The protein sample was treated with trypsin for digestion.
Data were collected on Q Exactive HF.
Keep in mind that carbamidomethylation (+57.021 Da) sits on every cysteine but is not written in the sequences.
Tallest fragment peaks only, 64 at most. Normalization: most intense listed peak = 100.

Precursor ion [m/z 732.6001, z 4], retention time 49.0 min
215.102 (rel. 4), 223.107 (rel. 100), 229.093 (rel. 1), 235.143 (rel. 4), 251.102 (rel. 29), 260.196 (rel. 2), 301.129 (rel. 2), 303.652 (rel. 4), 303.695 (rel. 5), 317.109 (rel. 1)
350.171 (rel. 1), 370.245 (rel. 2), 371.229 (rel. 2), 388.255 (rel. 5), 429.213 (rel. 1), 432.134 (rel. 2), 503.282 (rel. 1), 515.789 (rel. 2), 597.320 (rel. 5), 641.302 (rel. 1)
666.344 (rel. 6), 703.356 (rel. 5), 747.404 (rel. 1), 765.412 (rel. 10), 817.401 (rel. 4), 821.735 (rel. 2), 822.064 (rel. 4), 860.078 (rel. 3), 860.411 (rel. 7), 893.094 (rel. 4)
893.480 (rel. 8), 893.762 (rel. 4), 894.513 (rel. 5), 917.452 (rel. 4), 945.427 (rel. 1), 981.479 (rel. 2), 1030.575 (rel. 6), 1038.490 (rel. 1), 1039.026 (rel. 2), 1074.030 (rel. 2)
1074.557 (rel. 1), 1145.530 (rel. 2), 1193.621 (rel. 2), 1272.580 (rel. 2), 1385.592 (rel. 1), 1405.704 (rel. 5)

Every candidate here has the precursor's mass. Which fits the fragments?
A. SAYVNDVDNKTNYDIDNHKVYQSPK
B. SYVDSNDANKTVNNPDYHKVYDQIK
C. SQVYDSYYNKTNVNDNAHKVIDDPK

SYVDSNDANKTVNNPDYHKVYDQIK, candidate B.

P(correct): 0.99
Annotated peaks:
ion	m/z
a(2)	223.107
b(2)	251.102
y(6)	765.412
y(22)+++ 13C	860.411
y(8)	1030.575
y(5)	666.344
y(11)++	703.356
y(3)	388.255
y(11)	1405.704
y(9)++	597.320
y(21)+++ 13C	822.064
y(13)++	817.401
y(15)++	917.452
int(VD)	215.102
y(23)+++	893.094
y(22)+++	860.078
int(DSND)	432.134
y(8)++	515.789
y(2)	260.196
y(9)	1193.621
y(3)-NH3	371.229
y(21)+++	821.735
y(3)-H2O	370.245
y(18)++	1074.030
int(YH)	301.129
b(3)	350.171
y(6)-H2O	747.404
int(NN)	229.093
int(PDYHK)	641.302
y(4)	503.282
int(DSN)	317.109